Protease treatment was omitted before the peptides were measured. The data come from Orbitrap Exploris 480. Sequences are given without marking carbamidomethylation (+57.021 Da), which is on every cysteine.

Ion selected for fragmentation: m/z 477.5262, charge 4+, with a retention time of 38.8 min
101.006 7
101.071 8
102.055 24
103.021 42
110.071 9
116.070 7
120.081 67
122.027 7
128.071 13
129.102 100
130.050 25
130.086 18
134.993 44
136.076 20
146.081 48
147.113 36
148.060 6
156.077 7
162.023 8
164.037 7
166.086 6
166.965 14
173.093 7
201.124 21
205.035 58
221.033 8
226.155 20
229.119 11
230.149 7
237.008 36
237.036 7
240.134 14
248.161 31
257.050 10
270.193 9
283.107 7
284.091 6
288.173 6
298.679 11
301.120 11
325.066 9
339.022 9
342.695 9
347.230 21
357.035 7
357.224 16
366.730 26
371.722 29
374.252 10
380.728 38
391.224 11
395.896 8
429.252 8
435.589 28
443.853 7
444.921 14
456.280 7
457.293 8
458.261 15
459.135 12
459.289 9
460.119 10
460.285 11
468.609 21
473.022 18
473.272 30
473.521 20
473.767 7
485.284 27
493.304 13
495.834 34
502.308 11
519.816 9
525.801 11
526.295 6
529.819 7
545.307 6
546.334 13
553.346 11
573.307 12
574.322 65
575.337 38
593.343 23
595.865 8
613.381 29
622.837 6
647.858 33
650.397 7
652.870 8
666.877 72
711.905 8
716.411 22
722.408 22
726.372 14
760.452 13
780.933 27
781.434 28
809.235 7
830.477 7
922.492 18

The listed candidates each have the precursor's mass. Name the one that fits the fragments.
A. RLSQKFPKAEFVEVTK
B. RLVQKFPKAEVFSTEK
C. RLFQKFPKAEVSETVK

Option A.

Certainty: 99%
Fragment annotation: y1 147.113, y2 248.161, y3 347.230, y5 575.337, y5++ 288.173, y6 722.408, y8 922.492, y9++ 525.801, y10++ 574.322, y11++ 647.858, y12++ 711.905, b2 270.193, b3 357.224, b4 485.284, b5 613.381, b6 760.452, b6++ 380.728, b7++ 429.252, b8++ 493.304, b10++ 593.343, b10+++ 395.896, b11++ 666.877, b11+++ 444.921, b12++ 716.411, b13++ 780.933, y1-H2O 129.102, y1-NH3 130.086, y2-H2O 230.149, y2-NH3++ 116.070, y4-H2O 458.261, b5-NH3++ 298.679, b6-H2O++ 371.722, b9-H2O++ 519.816, a4 457.293, prec-H2O++++ 473.022, prec-NH3++++ 473.272, int. LS 201.124, int. PK 226.155, int. VE 229.119, int. PKAEF 573.307, imm Q 101.071, imm E 102.055, imm F 120.081, prec-NH3++++ isotope 473.521, b13++ isotope 781.434